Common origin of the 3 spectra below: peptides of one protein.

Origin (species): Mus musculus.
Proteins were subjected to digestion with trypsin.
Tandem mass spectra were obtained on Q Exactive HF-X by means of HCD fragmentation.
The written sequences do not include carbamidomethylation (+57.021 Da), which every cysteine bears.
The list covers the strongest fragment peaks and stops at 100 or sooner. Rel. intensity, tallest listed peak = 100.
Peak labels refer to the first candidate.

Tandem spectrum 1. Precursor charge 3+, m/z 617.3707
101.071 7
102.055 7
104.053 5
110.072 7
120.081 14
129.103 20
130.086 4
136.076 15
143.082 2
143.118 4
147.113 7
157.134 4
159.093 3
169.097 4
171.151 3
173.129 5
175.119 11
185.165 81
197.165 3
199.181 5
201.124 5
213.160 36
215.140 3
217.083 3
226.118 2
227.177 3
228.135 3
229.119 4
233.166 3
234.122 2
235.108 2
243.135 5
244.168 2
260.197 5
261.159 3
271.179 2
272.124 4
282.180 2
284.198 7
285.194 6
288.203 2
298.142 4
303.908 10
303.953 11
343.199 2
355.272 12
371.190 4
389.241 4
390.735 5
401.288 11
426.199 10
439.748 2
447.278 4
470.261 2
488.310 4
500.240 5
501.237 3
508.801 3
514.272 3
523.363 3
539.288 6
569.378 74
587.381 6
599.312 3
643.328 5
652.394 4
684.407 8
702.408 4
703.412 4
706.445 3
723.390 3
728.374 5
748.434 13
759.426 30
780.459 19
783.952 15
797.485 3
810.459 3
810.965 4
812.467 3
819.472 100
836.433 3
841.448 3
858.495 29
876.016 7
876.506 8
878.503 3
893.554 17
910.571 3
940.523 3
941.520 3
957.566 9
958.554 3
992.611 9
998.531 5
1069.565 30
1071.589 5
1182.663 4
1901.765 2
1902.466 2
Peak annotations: 147.11 -> y1 +K | 260.20 -> y2 +I | 389.24 -> y3 +E | 488.31 -> y4 +V | 587.38 -> y5 +V | 702.41 -> y6 +D | 759.43 -> y7 +G | 858.50 -> y8 +V | 957.57 -> y9 +V | 748.43 -> y14^2 | 355.27 -> b3 +KII | 523.36 -> b5 +PA | 780.46 -> b7 +EQ | 390.74 -> b7^2 | 893.55 -> b8 +L | 447.28 -> b8^2 | 992.61 -> b9 +V | 129.10 -> y1-H2O | 130.09 -> y1-NH3 | 940.52 -> y9-NH3 | 272.12 -> int(VGD) | 282.18 -> int(IPA) | 298.14 -> int(PAE) | 426.20 -> int(PAEQ) | 470.26 -> int(EQLV) | 539.29 -> int(PAEQL) | 101.07 -> imm(Q) | 102.06 -> imm(E)
Rank 1: KIIPAEQLVVGDVVEIK, very strong

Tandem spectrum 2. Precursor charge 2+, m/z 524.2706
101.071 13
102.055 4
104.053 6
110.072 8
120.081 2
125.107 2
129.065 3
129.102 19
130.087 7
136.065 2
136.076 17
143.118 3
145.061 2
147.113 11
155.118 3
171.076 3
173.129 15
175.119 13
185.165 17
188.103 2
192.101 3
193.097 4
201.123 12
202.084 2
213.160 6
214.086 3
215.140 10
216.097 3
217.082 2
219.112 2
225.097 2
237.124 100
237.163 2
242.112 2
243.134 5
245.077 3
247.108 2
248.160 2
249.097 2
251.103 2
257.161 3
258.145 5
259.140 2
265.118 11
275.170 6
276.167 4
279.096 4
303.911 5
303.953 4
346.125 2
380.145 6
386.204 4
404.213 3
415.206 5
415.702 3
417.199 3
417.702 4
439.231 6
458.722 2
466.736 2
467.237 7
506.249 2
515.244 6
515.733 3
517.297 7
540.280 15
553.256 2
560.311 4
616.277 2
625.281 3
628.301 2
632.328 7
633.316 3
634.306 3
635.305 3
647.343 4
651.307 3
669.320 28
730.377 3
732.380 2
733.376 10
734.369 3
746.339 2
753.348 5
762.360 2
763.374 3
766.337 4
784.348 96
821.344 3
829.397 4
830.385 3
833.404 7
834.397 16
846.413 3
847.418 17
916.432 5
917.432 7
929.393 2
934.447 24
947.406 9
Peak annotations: 147.11 -> y1 +K | 275.17 -> y2 +Q | 404.21 -> y3 +E | 517.30 -> y4 +L | 632.33 -> y5 +D | 733.38 -> y6 +T | 847.42 -> y7 +N | 934.45 -> y8 +S | 201.12 -> b2 +LS | 129.10 -> y1-H2O | 130.09 -> y1-NH3 | 257.16 -> y2-H2O | 258.15 -> y2-NH3 | 386.20 -> y3-H2O | 829.40 -> y7-H2O | 830.39 -> y7-NH3 | 415.21 -> y7-H2O^2 | 415.70 -> y7-NH3^2 | 916.43 -> y8-H2O | 917.43 -> y8-NH3 | 458.72 -> y8-H2O^2 | 173.13 -> a2 | 101.07 -> imm(Q) | 102.06 -> imm(E)
Rank 1: LSNTDLEQK, very strong
Another precursor seems to contribute: TYDETYTR [z=2] - 175.12 -> y1 | 265.12 -> b2 | 276.17 -> y2 | 380.15 -> b3 | 439.23 -> y3 | 540.28 -> y4 | 669.32 -> y5 | 784.35 -> y6 | 947.41 -> y7

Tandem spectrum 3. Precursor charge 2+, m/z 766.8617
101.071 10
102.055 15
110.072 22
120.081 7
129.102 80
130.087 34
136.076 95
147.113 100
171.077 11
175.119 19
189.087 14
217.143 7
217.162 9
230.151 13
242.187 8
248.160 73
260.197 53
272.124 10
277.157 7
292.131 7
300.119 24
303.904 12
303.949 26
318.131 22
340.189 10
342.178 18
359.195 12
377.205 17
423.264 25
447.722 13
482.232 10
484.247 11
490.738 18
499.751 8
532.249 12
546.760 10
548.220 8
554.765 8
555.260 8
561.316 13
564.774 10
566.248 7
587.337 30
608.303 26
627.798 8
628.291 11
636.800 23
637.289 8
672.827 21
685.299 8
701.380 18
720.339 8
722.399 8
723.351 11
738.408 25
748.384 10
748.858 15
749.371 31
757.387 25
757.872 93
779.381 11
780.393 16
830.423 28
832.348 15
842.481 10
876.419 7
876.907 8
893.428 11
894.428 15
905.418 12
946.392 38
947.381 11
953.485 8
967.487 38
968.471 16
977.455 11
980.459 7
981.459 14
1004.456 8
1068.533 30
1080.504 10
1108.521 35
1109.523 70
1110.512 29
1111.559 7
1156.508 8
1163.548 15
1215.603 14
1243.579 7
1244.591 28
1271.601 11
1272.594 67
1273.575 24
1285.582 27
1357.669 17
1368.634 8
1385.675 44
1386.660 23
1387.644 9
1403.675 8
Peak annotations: 147.11 -> y1 +K | 248.16 -> y2 +T | 377.21 -> y3 +E | 587.34 -> y5 +PL | 701.38 -> y6 +N | 830.42 -> y7 +E | 967.49 -> y8 +H | 484.25 -> y8^2 | 1068.53 -> y9 +T | 1215.60 -> y10 +F | 608.30 -> y10^2 | 672.83 -> y11^2 +E | 723.35 -> y12^2 +T | 189.09 -> b2 +ST | 318.13 -> b3 +E | 566.25 -> b5 +FT | 832.35 -> b7 +HE | 946.39 -> b8 +N | 1285.58 -> b11 +PLE | 129.10 -> y1-H2O | 130.09 -> y1-NH3 | 230.15 -> y2-H2O | 359.20 -> y3-H2O | 171.08 -> b2-H2O | 300.12 -> b3-H2O | 685.30 -> b6-H2O | 340.19 -> int(PLE) | 102.06 -> imm(E) | 110.07 -> imm(H) | 120.08 -> imm(F)
Rank 1: STEFTHENPLETK, strong

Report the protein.
Potassium-transporting ATPase alpha chain 2 (Atp12a, Q9Z1W8).

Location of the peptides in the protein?
LSNTDLEQK (58-66), KIIPAEQLVVGDVVEIK (189-205), STEFTHENPLETK (239-251).

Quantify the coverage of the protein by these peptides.
39 out of 1035 residues (4%).